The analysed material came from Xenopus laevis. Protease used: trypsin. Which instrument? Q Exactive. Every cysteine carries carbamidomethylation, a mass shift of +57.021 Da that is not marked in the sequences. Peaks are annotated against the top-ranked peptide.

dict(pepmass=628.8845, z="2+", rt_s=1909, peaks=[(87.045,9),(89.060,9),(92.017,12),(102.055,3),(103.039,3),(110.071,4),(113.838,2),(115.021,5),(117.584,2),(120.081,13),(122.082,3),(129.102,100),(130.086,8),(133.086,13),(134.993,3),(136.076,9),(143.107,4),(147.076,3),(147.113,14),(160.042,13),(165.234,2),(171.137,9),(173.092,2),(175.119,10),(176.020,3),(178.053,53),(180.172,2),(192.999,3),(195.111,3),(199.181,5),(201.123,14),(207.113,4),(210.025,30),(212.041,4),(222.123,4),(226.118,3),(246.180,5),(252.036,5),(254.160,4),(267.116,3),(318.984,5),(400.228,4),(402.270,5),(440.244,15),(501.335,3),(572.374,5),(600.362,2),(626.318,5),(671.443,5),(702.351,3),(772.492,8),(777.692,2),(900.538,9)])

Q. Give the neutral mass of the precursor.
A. From (m/z − 1.00728) × 2 we get 1255.754 Da.

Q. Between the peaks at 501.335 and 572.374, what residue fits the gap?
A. The gap comes to 71.039. The residue that fits is alanine (A), residue mass 71.037.

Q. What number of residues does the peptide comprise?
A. Peptide length = 12 residues.

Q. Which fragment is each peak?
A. 129.102 (y1-H2O+), 130.086 (y1-NH3+), 147.113 (y1+), 201.123 (a2+), 246.180 (y2+), 402.270 (y4+), 501.335 (y5+), 572.374 (y6+), 671.443 (y7+), 772.492 (y8+), 900.538 (y9+)

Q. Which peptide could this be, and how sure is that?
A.
  DLKQTVAVGVVK [high, 99%]